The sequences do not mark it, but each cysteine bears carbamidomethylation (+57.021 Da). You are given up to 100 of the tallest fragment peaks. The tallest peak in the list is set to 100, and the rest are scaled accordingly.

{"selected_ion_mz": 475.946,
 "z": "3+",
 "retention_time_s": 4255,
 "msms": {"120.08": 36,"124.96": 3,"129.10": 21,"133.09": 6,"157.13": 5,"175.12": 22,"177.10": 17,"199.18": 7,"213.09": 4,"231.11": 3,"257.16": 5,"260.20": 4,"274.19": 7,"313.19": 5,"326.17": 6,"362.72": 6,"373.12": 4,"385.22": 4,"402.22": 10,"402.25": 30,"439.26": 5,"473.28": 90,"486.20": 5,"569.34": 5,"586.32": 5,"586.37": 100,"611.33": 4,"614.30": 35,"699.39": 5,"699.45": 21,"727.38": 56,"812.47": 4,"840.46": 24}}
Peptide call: KLCPDLLLAQVR
Confidence: almost certain
Elemental formula: C63H112N18O17S | Monoisotopic mass: 1424.8174 Da | Matched intensity: 79% | Backbone bonds with an ion: 8 of 11 | Source protein: DNA polymerase eta (Polh, Q9JJN0) | Organism: Mus musculus | Measured neutral mass: 1424.816 Da | Order not shown by the fragments: K1-C3, P4-D5
Labelled peaks: y1 +R at 175.12, y2 +V at 274.19, y3 +Q at 402.25, y4 +A at 473.28, y5 +L at 586.37, y6 +L at 699.45, b3 +KLC at 402.22, b5 +PD at 614.30, b6 +L at 727.38, b7 +L at 840.46, y2-NH3 at 257.16, y3-NH3 at 385.22, y5-NH3 at 569.34, a6 at 699.39, a7 at 812.47, internal-PD at 213.09, internal-LAQ at 313.19, internal-PDL at 326.17, internal-CPD at 373.12, internal-PDLL at 439.26, internal-LCPD at 486.20

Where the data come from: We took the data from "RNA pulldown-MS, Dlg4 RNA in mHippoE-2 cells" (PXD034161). The sample originates from Mus musculus. Conditions of this sample: strain: mHippoE-2; material: hippocampal cell line lysate; extract: RNA pulldown, streptavidin-agarose, biotin elution. Digestion of the proteins employed trypsin. Note that the instrument was Q Exactive HF.